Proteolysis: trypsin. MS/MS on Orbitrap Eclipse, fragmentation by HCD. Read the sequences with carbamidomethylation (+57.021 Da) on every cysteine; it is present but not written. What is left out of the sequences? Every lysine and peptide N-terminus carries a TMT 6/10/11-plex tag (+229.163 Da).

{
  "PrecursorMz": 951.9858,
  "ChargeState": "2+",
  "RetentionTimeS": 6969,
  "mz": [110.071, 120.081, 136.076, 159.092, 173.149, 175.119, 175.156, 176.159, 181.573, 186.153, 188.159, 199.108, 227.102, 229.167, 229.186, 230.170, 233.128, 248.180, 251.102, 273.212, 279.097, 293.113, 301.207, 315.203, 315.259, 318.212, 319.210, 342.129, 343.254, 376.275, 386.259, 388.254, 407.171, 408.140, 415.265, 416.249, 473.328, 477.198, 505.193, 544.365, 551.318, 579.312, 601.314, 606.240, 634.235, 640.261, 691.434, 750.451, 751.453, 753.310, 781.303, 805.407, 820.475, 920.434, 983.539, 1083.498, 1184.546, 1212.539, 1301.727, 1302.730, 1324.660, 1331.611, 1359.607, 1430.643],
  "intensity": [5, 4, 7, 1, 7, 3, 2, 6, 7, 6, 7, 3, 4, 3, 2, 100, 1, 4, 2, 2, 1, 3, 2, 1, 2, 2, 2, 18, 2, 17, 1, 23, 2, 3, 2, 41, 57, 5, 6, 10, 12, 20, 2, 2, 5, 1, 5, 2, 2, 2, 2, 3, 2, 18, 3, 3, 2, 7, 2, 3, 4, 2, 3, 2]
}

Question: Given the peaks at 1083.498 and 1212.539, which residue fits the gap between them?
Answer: The gap equals 129.041 and corresponds to glutamate (E), which has a residue mass of 129.043.

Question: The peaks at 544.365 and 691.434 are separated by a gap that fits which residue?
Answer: A residue mass of 147.068, that of phenylalanine (F), matches the observed gap of 147.069.

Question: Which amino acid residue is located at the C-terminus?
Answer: Lysine (K).

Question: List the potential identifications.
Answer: WYPEDYEFAPK
Posterior probability: 99%

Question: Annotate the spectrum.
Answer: 120.081 Imm-F; 136.076 Imm-Y; 159.092 Imm-W; 199.108 int. PE-CO; 227.102 int. PE; 230.170 cleaved tag; 251.102 int. DY-CO; 279.097 int. DY; 293.113 int. YE; 342.129 int. PED; 376.275 y1; 388.254 a1; 408.140 int. EDY; 416.249 b1; 473.328 y2; 505.193 int. YPED; 544.365 y3; 551.318 a2; 579.312 b2; 634.235 int. PEDYE; 691.434 y4; 781.303 int. PEDYEF; 805.407 b4; 820.475 y5; 920.434 b5; 983.539 y6; 1083.498 b6; 1184.546 a7; 1212.539 b7; 1324.660 y9; 1331.611 a8; 1359.607 b8; 1430.643 b9

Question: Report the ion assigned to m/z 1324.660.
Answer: m/z 1324.660 is assigned as y9, that is, the last 9 residues (PEDYEFAPK), charge 1+.

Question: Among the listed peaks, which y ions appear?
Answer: y1, y2, y3, y4, y5, y6 and y9.